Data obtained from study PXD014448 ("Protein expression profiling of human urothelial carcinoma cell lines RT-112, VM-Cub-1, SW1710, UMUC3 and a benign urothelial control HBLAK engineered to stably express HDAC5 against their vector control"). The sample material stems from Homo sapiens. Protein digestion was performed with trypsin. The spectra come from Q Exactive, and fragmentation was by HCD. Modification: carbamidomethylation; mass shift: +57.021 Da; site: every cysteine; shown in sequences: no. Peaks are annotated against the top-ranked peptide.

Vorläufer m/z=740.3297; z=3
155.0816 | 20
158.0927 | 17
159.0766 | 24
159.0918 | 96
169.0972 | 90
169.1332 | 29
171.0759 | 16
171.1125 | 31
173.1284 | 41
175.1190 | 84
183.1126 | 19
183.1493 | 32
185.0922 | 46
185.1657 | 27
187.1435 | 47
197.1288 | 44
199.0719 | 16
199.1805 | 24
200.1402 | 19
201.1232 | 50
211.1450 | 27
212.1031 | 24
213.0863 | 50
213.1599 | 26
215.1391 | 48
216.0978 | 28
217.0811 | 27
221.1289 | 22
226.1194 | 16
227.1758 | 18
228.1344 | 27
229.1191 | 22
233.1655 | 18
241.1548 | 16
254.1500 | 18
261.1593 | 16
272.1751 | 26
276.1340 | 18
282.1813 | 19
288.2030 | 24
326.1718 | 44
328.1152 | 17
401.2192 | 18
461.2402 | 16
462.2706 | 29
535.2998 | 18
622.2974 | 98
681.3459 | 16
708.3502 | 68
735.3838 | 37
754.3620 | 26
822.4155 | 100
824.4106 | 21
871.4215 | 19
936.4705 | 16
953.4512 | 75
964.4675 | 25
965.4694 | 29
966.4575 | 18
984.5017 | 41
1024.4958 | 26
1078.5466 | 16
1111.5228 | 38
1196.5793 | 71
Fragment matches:
- 175.1190: y1
- 288.2030: y2
- 462.2706: y4
- 622.2974: y5
- 735.3838: y6
- 822.4155: y7
- 953.4512: y8
- 1024.4958: y9
- 1111.5228: y10
- 213.0863: b2
- 328.1152: b3
- 158.0927: y1-NH3
- 185.0922: a2
Ranking:
#1 DPDDDKFFQSAMSICSSLR (99%)
Chemical formula: C93H143N25O34S2
Calculated monoisotopic mass: 2217.9671 Da
Error: +0.1 ppm
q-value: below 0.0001
Source protein: Small ribosomal subunit protein mS39 (PTCD3, Q96EY7)
Precursor neutral mass: 2217.967 Da
Stretches of unproven order: D1-P2, D4-Q9